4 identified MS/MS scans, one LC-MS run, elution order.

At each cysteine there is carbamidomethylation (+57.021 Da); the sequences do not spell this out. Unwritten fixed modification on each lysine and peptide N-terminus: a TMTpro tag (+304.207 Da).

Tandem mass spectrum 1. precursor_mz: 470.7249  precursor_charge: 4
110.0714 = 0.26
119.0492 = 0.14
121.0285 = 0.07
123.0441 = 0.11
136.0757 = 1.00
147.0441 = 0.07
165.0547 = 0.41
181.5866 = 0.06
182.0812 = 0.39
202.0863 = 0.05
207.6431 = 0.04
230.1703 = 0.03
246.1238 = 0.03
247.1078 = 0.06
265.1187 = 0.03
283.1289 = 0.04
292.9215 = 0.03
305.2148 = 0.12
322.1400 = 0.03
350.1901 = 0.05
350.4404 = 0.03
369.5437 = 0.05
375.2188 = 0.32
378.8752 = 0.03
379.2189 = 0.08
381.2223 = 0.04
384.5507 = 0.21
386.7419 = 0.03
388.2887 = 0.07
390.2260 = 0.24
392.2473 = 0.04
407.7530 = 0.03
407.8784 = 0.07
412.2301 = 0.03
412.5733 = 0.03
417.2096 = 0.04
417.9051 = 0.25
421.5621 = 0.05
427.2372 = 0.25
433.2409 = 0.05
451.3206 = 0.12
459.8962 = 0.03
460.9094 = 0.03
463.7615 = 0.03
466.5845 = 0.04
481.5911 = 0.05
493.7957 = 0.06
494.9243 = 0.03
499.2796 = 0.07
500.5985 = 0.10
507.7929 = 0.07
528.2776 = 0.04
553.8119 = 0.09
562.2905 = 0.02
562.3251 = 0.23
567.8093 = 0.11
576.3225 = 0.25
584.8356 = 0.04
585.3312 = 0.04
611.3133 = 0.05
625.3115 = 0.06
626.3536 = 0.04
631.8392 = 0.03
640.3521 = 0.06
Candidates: {"QRS(ph)REAHQYGTY": "very strong, 99%"}
Modifications: phosphorylation on S3 | Mass error: +0.3 ppm | From protein: Uncharacterized protein (PF3D7_0813400, C0H4U5)
Annotation:
110.0714 = 0.26 immonium H
119.0492 = 0.14 ?
121.0285 = 0.07 ?
123.0441 = 0.11 ?
136.0757 = 1.00 immonium Y
147.0441 = 0.07 ?
165.0547 = 0.41 ?
181.5866 = 0.06 ?
182.0812 = 0.39 y1
202.0863 = 0.05 ?
207.6431 = 0.04 ?
230.1703 = 0.03 ?
246.1238 = 0.03 ?
247.1078 = 0.06 ?
265.1187 = 0.03 y2-H2O
283.1289 = 0.04 y2
292.9215 = 0.03 ?
305.2148 = 0.12 tag ion
322.1400 = 0.03 y3-H2O
350.1901 = 0.05 ?
350.4404 = 0.03 ?
369.5437 = 0.05 ?
375.2188 = 0.32 ?
378.8752 = 0.03 ?
379.2189 = 0.08 ?
381.2223 = 0.04 ?
384.5507 = 0.21 ?
386.7419 = 0.03 ?
388.2887 = 0.07 ?
390.2260 = 0.24 ?
392.2473 = 0.04 ?
407.7530 = 0.03 b4-H3PO4++
407.8784 = 0.07 ?
412.2301 = 0.03 ?
412.5733 = 0.03 ?
417.2096 = 0.04 b7+++
417.9051 = 0.25 ?
421.5621 = 0.05 ?
427.2372 = 0.25 ?
433.2409 = 0.05 ?
451.3206 = 0.12 ?
459.8962 = 0.03 b8+++
460.9094 = 0.03 ?
463.7615 = 0.03 ?
466.5845 = 0.04 ?
481.5911 = 0.05 ?
493.7957 = 0.06 ?
494.9243 = 0.03 ?
499.2796 = 0.07 ?
500.5985 = 0.10 ?
507.7929 = 0.07 b6-H3PO4++
528.2776 = 0.04 ?
553.8119 = 0.09 ?
562.2905 = 0.02 ?
562.3251 = 0.23 ?
567.8093 = 0.11 ?
576.3225 = 0.25 b7-H3PO4++
584.8356 = 0.04 ?
585.3312 = 0.04 ?
611.3133 = 0.05 ?
625.3115 = 0.06 b7++
626.3536 = 0.04 ?
631.8392 = 0.03 ?
640.3521 = 0.06 b8-H3PO4++

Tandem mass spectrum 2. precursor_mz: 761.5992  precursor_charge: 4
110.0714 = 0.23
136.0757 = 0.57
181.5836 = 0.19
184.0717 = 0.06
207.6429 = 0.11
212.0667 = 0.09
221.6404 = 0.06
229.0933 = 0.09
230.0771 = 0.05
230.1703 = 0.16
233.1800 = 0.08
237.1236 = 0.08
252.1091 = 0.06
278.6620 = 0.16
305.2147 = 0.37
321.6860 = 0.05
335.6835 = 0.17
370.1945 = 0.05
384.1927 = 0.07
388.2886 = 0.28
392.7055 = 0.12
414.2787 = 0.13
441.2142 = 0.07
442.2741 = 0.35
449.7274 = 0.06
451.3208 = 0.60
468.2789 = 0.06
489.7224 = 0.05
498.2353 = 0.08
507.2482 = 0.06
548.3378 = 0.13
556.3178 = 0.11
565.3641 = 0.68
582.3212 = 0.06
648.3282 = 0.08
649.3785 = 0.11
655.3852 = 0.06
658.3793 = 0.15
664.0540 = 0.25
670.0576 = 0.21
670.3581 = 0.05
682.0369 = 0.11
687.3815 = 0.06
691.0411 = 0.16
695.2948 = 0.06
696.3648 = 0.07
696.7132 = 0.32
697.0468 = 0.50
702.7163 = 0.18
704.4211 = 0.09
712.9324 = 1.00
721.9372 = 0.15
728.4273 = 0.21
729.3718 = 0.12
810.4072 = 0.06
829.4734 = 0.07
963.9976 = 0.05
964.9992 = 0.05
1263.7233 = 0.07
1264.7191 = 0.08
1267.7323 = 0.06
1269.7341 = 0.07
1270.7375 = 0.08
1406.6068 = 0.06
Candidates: {"HNNNNNYDDHNNNTNDTYNK": "strong, 90%"}
Modifications: only the fixed ones | Mass error: -0.7 ppm | From protein: RNA helicase (PF3D7_0518500, A0A5K1K868)
Annotation:
110.0714 = 0.23 immonium H
136.0757 = 0.57 immonium Y
181.5836 = 0.19 ?
184.0717 = 0.06 ?
207.6429 = 0.11 ?
212.0667 = 0.09 ?
221.6404 = 0.06 b1++
229.0933 = 0.09 ?
230.0771 = 0.05 ?
230.1703 = 0.16 ?
233.1800 = 0.08 ?
237.1236 = 0.08 ?
252.1091 = 0.06 ?
278.6620 = 0.16 b2++
305.2147 = 0.37 tag ion
321.6860 = 0.05 ?
335.6835 = 0.17 b3++
370.1945 = 0.05 ?
384.1927 = 0.07 b4-NH3++
388.2886 = 0.28 ?
392.7055 = 0.12 b4++
414.2787 = 0.13 a1
441.2142 = 0.07 b5-NH3++
442.2741 = 0.35 b1
449.7274 = 0.06 b5++
451.3208 = 0.60 y1
468.2789 = 0.06 ?
489.7224 = 0.05 ?
498.2353 = 0.08 b6-NH3++
507.2482 = 0.06 ?
548.3378 = 0.13 y2-NH3
556.3178 = 0.11 b2
565.3641 = 0.68 y2
582.3212 = 0.06 ?
648.3282 = 0.08 ?
649.3785 = 0.11 ?
655.3852 = 0.06 ?
658.3793 = 0.15 ?
664.0540 = 0.25 ?
670.0576 = 0.21 ?
670.3581 = 0.05 b3
682.0369 = 0.11 ?
687.3815 = 0.06 ?
691.0411 = 0.16 ?
695.2948 = 0.06 ?
696.3648 = 0.07 ?
696.7132 = 0.32 ?
697.0468 = 0.50 ?
702.7163 = 0.18 ?
704.4211 = 0.09 ?
712.9324 = 1.00 ?
721.9372 = 0.15 ?
728.4273 = 0.21 y3
729.3718 = 0.12 ?
810.4072 = 0.06 ?
829.4734 = 0.07 y4
963.9976 = 0.05 ?
964.9992 = 0.05 ?
1263.7233 = 0.07 ?
1264.7191 = 0.08 ?
1267.7323 = 0.06 ?
1269.7341 = 0.07 ?
1270.7375 = 0.08 ?
1406.6068 = 0.06 ?

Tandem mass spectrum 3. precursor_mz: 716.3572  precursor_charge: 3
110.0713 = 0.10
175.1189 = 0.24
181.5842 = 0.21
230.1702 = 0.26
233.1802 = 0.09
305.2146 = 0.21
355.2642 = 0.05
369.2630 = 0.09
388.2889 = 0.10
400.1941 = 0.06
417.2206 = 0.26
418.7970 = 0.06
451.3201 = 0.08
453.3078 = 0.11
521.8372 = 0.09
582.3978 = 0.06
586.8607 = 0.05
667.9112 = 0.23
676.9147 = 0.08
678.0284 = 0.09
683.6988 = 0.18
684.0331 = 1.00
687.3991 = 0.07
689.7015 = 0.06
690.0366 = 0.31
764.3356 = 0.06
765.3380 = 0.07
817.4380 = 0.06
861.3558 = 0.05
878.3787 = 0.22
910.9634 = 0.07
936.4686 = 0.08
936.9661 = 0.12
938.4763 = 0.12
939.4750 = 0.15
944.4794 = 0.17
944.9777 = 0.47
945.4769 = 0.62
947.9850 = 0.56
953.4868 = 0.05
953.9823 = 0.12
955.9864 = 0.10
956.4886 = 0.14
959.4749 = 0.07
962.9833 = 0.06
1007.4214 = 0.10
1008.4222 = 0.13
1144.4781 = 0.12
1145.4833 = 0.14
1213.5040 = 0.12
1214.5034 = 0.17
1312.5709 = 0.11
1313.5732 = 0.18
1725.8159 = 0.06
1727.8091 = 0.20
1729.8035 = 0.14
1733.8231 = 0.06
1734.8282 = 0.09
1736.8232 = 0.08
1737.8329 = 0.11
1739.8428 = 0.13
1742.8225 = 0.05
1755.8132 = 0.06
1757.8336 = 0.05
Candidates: {"KVS(ph)HENSMENQR": "very strong, 99%"}
Modifications: phosphorylation on S3 | Mass error: +0.5 ppm | From protein: Uncharacterized protein (PF3D7_1413700, Q8ILV8)
Annotation:
110.0713 = 0.10 immonium H
175.1189 = 0.24 y1
181.5842 = 0.21 ?
230.1702 = 0.26 ?
233.1802 = 0.09 ?
305.2146 = 0.21 tag ion
355.2642 = 0.05 ?
369.2630 = 0.09 b1++
388.2889 = 0.10 ?
400.1941 = 0.06 y3-NH3
417.2206 = 0.26 y3
418.7970 = 0.06 b2++
451.3201 = 0.08 ?
453.3078 = 0.11 b3-H3PO4++
521.8372 = 0.09 b4-H3PO4++
582.3978 = 0.06 ?
586.8607 = 0.05 ?
667.9112 = 0.23 ?
676.9147 = 0.08 ?
678.0284 = 0.09 ?
683.6988 = 0.18 precursor-H3PO4+++
684.0331 = 1.00 ?
687.3991 = 0.07 ?
689.7015 = 0.06 ?
690.0366 = 0.31 ?
764.3356 = 0.06 y6
765.3380 = 0.07 ?
817.4380 = 0.06 ?
861.3558 = 0.05 y7-NH3
878.3787 = 0.22 y7
910.9634 = 0.07 ?
936.4686 = 0.08 ?
936.9661 = 0.12 ?
938.4763 = 0.12 ?
939.4750 = 0.15 ?
944.4794 = 0.17 ?
944.9777 = 0.47 ?
945.4769 = 0.62 ?
947.9850 = 0.56 ?
953.4868 = 0.05 ?
953.9823 = 0.12 ?
955.9864 = 0.10 ?
956.4886 = 0.14 ?
959.4749 = 0.07 ?
962.9833 = 0.06 ?
1007.4214 = 0.10 y8
1008.4222 = 0.13 ?
1144.4781 = 0.12 y9
1145.4833 = 0.14 y9 iso1
1213.5040 = 0.12 y10-H3PO4
1214.5034 = 0.17 y10-H3PO4 iso1
1312.5709 = 0.11 y11-H3PO4
1313.5732 = 0.18 y11-H3PO4 iso1
1725.8159 = 0.06 ?
1727.8091 = 0.20 ?
1729.8035 = 0.14 ?
1733.8231 = 0.06 ?
1734.8282 = 0.09 ?
1736.8232 = 0.08 ?
1737.8329 = 0.11 ?
1739.8428 = 0.13 ?
1742.8225 = 0.05 ?
1755.8132 = 0.06 ?
1757.8336 = 0.05 ?

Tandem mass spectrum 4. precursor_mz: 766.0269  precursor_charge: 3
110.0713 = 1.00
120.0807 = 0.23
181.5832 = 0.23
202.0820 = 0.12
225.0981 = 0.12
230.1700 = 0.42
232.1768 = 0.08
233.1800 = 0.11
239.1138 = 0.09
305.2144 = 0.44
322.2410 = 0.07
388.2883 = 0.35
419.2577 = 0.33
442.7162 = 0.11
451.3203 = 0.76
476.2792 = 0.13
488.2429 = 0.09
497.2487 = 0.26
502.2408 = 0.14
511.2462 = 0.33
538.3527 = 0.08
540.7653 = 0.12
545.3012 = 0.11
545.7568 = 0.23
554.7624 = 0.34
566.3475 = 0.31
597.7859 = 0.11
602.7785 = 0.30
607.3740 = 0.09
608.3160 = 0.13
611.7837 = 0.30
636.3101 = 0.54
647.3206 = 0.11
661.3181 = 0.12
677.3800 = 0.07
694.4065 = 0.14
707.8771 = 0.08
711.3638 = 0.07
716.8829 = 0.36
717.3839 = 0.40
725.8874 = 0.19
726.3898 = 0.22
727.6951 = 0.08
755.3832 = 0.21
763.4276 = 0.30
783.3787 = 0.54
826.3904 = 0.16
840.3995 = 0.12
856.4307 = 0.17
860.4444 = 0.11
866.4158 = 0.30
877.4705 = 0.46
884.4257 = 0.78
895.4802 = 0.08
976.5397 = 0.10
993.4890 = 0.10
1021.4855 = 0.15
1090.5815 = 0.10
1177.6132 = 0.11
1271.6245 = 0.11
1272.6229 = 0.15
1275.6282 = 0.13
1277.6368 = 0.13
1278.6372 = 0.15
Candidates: {"NGCFTHSNVNS(ph)QDK": "very strong, 99%"}
Modifications: phosphorylation on S11 | Mass error: -0.5 ppm | From protein: Oxidation resistance protein 1 (PF3D7_0919800, Q8I2V5)
Annotation:
110.0713 = 1.00 immonium H
120.0807 = 0.23 immonium F
181.5832 = 0.23 ?
202.0820 = 0.12 internal SN
225.0981 = 0.12 internal HS
230.1700 = 0.42 ?
232.1768 = 0.08 ?
233.1800 = 0.11 ?
239.1138 = 0.09 internal TH
305.2144 = 0.44 tag ion
322.2410 = 0.07 ?
388.2883 = 0.35 ?
419.2577 = 0.33 b1
442.7162 = 0.11 ?
451.3203 = 0.76 y1
476.2792 = 0.13 b2
488.2429 = 0.09 ?
497.2487 = 0.26 ?
502.2408 = 0.14 b6-H2O++
511.2462 = 0.33 b6++
538.3527 = 0.08 ?
540.7653 = 0.12 ?
545.3012 = 0.11 ?
545.7568 = 0.23 b7-H2O++
554.7624 = 0.34 b7++
566.3475 = 0.31 y2
597.7859 = 0.11 ?
602.7785 = 0.30 b8-H2O++
607.3740 = 0.09 ?
608.3160 = 0.13 a3
611.7837 = 0.30 b8++
636.3101 = 0.54 b3
647.3206 = 0.11 ?
661.3181 = 0.12 b9++
677.3800 = 0.07 y3-NH3
694.4065 = 0.14 y3
707.8771 = 0.08 ?
711.3638 = 0.07 ?
716.8829 = 0.36 ?
717.3839 = 0.40 ?
725.8874 = 0.19 ?
726.3898 = 0.22 ?
727.6951 = 0.08 ?
755.3832 = 0.21 a4
763.4276 = 0.30 y4-H3PO4
783.3787 = 0.54 b4
826.3904 = 0.16 ?
840.3995 = 0.12 ?
856.4307 = 0.17 a5
860.4444 = 0.11 ?
866.4158 = 0.30 b5-H2O
877.4705 = 0.46 y5-H3PO4
884.4257 = 0.78 b5
895.4802 = 0.08 ?
976.5397 = 0.10 y6-H3PO4
993.4890 = 0.10 a6
1021.4855 = 0.15 b6
1090.5815 = 0.10 y7-H3PO4
1177.6132 = 0.11 y8-H3PO4
1271.6245 = 0.11 ?
1272.6229 = 0.15 ?
1275.6282 = 0.13 ?
1277.6368 = 0.13 ?
1278.6372 = 0.15 ?

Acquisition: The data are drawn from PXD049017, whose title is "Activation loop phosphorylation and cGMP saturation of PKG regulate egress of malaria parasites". The sample derives from Plasmodium falciparum 3D7. Sample details: strain: 3D7; material: schizonts; treatment: compound 2 for 2 h then washout for 15 min; extract: phosphopeptides (SMOAC TiO2 and Fe-NTA), high pH reversed-phase fraction; tmt mix: PKG-GFP control, pkg T695A and pkg T695E lines (rapamycin treated), 3 biological x 2 technical replicates; fraction: 4. Digestion: trypsin. Fragment spectra were generated by HCD and measured on Orbitrap Eclipse.